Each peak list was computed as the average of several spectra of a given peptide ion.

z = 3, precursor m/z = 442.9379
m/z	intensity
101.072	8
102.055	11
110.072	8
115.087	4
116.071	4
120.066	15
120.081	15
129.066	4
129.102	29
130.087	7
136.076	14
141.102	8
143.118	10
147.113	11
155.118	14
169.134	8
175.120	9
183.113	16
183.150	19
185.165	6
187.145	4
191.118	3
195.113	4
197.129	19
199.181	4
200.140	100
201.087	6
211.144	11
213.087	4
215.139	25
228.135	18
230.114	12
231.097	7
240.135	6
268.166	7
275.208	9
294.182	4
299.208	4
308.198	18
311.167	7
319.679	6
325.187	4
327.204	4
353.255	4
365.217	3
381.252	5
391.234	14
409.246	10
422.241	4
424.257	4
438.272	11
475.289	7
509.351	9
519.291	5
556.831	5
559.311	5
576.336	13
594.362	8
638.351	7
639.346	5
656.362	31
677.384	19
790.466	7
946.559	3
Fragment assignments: y1 +K = 147.113, y2 +K = 275.208, y4 +AE = 475.289, y5 +T = 576.336, y6 +T = 677.384, y7 +L = 790.466, y9 +GV = 946.559, b2 +PL = 211.144, b3 +G = 268.166, b4 +I = 381.252, b5 +G = 438.272, y1-H2O = 129.102, y1-NH3 = 130.087, y5-NH3 = 559.311, a2 = 183.150, a4 = 353.255, Imm-E = 102.055
Suggested sequence: PLGIGVLTTAEKK (confidence 0.99)
Modified residues: none | Calculated monoisotopic mass: 1325.7919 Da | Explained intensity: 26% | Backbone bonds with an ion: 10 of 12 | Order taken from the database: P1-L2, A10-E11

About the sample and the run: Organism(s): Escherichia coli. Ions fragmented via HCD.